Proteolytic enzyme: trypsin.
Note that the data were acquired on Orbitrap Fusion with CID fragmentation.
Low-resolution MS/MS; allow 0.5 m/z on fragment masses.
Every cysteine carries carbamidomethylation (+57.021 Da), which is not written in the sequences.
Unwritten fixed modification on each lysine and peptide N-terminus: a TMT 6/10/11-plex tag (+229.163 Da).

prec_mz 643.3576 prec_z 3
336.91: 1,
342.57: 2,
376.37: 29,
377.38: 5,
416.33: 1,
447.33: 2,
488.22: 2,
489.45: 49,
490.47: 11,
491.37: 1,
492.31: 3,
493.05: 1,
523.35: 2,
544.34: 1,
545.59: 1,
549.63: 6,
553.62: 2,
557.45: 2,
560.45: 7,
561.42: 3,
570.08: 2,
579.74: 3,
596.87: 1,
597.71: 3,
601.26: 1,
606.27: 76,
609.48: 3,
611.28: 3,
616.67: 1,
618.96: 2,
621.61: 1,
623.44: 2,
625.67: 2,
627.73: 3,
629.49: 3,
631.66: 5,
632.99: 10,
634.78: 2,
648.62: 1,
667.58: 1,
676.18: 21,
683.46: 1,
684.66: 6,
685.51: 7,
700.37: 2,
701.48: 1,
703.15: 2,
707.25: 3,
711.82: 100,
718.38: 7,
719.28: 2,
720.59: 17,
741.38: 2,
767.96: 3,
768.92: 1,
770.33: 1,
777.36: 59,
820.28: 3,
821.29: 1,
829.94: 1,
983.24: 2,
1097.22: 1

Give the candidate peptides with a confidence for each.
DASGM(ox)LYNLASAIK
P(correct): 99%
Other possibilities: nothing close

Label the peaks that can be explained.
376.37 (y1); 489.45 (y2); 718.38 (y5); 707.25 (b5); 820.28 (b6); 492.31 (b7++); 606.27 (b9++); 720.59 (b12++); 777.36 (b13++); 629.49 (y4-H2O); 711.82 (b12-H2O++); 767.96 (b13-H2O++); 676.18 (y10-H2O++ or b11-H2O++); 377.38 (y1 13C); 490.47 (y2 13C); 719.28 (y5 13C); 821.29 (b6 13C)

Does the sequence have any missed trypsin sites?
No missed sites.

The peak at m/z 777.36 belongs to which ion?
The peak at m/z 777.36 belongs to b13++, i.e. the first 13 residues (DASGMLYNLASAI), charge 2+.